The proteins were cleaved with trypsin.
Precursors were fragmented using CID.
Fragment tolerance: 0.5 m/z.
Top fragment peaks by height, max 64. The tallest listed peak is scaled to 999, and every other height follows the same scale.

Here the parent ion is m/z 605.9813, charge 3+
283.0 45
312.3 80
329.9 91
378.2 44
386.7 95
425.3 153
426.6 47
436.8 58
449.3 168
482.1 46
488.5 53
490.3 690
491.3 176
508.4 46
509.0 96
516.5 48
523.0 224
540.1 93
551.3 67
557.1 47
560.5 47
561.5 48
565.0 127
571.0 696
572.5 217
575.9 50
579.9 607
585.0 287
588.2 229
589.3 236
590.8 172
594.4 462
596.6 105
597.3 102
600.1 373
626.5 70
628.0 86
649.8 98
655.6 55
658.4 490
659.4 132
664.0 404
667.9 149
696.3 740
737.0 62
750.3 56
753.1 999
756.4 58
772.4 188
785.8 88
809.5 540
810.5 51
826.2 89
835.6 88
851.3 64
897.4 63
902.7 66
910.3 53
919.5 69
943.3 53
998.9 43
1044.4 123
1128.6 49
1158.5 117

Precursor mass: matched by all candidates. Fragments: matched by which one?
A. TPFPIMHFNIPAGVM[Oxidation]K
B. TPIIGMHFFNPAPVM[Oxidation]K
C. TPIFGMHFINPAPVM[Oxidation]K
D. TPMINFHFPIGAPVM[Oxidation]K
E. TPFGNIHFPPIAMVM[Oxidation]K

B

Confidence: 0.99
Peak annotations:
| m/z | ion |
|---|---|
| 490.3 | y4 |
| 658.4 | y6 +PA |
| 329.9 | y6^2 |
| 772.4 | y7 +N |
| 386.7 | y7^2 |
| 919.5 | y8 +F |
| 667.9 | y11^2 +MHF |
| 696.3 | y12^2 +G |
| 753.1 | y13^2 +I |
| 809.5 | y14^2 +I |
| 540.1 | y14^3 |
| 572.5 | y15^3 +P |
| 312.3 | b3 +TPI |
| 425.3 | b4 +I |
| 482.1 | b5 +G |
| 750.3 | b7 +MH |
| 897.4 | b8 +F |
| 449.3 | b8^2 |
| 1044.4 | b9 +F |
| 523.0 | b9^2 |
| 1158.5 | b10 +N |
| 579.9 | b10^2 |
| 664.0 | b12^2 +PA |
| 835.6 | b15^2 +PVM[Oxidation] |
| 571.0 | b10-18^2 |
| 600.1 | parent-18^3 |
| 491.3 | y4 13C |
| 659.4 | y6 13C |